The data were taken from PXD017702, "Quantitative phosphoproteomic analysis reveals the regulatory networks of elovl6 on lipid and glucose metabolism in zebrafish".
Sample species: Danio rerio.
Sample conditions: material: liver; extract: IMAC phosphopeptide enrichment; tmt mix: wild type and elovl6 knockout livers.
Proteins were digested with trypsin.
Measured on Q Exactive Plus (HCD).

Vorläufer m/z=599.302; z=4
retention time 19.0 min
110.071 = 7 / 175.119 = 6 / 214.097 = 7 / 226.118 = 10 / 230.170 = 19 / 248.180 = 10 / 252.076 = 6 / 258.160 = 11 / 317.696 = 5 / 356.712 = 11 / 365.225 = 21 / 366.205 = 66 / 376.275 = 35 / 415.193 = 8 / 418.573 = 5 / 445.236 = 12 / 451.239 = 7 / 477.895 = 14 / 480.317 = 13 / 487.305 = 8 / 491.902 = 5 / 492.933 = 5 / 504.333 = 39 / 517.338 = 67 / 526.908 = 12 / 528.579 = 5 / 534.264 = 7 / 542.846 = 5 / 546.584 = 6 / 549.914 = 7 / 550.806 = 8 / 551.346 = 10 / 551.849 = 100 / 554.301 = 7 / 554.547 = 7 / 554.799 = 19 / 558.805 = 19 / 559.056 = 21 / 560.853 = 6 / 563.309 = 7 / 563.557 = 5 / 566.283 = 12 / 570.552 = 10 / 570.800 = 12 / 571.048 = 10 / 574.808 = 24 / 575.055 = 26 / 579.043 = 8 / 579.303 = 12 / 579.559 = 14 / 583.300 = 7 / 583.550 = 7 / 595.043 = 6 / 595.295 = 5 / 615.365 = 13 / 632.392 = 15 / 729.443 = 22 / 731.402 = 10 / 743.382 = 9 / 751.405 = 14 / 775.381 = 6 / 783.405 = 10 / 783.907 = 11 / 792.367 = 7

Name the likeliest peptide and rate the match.
(+229.16)-ERFS(+79.97)PPRHDM(+15.99)SPQQK(+229.16), 0.99

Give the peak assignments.
b4-H3PO4++ (366.205), y2+ (504.333), y1+ (376.275), precursor-H3PO4++++ 13C (575.055), precursor-H3PO4++++ (574.808), y4+ (729.443), y4++ (365.225), cleaved tag (230.170), y3+ (632.392), b9+++ (477.895), y11-CH4SO++ (751.405), y3-NH3+ (615.365), b10+++ (526.908), y4-NH3++ (356.712), y11++ 13C (783.907), b2++ (258.160), b4-H3PO4+ (731.402), y11++ (783.405), y2-NH3+ (487.305), b4++ (415.193), precursor-CH4SO++++ 13C (583.550), immonium H (110.071), precursor-CH4SO++++ (583.300), precursor-NH3++++ (595.043), precursor-NH3++++ 13C (595.295)

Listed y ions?
y1, y2, y3, y4 and y11.

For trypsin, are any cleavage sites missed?
2 found, after R2 and R7.